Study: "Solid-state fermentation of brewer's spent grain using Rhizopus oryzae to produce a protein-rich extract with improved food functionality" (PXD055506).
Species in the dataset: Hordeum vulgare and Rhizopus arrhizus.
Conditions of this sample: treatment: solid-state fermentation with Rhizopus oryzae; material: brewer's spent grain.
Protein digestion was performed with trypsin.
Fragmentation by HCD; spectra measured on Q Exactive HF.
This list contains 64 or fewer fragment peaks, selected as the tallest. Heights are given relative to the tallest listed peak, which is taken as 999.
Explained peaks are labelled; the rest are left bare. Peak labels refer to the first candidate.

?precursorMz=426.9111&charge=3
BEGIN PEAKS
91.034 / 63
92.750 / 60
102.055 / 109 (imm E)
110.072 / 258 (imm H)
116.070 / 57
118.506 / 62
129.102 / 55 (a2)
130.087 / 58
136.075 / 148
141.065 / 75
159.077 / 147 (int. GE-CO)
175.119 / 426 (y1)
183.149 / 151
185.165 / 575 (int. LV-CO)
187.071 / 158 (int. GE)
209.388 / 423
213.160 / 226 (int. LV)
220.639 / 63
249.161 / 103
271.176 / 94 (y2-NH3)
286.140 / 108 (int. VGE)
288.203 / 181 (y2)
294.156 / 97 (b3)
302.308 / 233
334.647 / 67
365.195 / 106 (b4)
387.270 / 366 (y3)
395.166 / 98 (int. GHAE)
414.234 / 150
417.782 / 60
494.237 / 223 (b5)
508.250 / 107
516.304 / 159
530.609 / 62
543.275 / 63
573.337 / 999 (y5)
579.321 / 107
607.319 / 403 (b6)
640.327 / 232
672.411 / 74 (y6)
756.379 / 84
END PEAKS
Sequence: VGHAELVGEVIR, probability 99%
Formula: C56H95N17O17
Calculated monoisotopic mass: 1277.7092 Da
Share of listed intensity explained: 65%
Bonds covered: 8 of 11
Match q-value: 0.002
Observed mass: 1277.711 Da